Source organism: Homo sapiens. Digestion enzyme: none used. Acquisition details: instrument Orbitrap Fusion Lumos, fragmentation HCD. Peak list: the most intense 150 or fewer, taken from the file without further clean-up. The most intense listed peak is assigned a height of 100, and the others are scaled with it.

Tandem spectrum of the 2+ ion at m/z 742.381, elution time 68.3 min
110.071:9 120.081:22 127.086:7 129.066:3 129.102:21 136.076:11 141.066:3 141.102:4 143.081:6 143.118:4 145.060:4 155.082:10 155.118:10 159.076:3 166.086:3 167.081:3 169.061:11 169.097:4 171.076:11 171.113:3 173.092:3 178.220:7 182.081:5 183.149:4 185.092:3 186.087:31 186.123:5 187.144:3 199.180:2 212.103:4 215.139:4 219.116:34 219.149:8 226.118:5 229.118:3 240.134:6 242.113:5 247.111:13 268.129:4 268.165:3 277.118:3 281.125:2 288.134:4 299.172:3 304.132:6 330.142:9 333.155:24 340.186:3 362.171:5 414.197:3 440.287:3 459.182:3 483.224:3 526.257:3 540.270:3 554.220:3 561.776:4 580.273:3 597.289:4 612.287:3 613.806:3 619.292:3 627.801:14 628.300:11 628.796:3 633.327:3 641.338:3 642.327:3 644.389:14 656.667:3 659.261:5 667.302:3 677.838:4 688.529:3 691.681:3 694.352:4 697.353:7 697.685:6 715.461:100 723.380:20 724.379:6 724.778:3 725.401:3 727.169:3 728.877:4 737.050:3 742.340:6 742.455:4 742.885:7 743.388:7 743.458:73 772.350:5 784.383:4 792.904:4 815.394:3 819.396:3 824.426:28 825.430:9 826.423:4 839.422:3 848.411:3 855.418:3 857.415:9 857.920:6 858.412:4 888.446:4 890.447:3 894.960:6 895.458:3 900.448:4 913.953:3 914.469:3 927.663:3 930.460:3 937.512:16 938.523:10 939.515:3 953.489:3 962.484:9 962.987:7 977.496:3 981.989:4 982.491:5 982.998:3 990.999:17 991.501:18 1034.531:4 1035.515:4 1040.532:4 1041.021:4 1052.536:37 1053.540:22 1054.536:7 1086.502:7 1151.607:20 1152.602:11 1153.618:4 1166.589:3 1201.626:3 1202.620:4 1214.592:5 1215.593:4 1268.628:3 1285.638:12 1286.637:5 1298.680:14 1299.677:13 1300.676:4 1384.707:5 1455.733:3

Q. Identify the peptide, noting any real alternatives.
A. GQFVDLTGNRLTY
Confidence: firm, 99%
Other candidates: none found

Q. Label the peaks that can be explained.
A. y1 = 182.081 | y6 = 723.380 | y7 = 824.426 | y8 = 937.512 | y9 = 1052.536 | y10 = 1151.607 | y11 = 1298.680 | b2 = 186.087 | b3 = 333.155 | b11 = 1201.626 | y9-H2O = 1034.531 | y9-NH3 = 1035.515 | b2-NH3 = 169.061 | b6-H2O = 642.327 | int FVD = 362.171 | immonium F = 120.081 | immonium Y = 136.076 | y6 13C = 724.379 | y7 13C = 825.430 | y8 13C = 938.523 | y9 13C = 1053.540 | y9 13C2 = 1054.536 | y10 13C = 1152.602 | b11 13C = 1202.620 | y11 13C = 1299.677 | y11 13C2 = 1300.676

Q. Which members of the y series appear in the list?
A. y1, y6, y7, y8, y9, y10 and y11.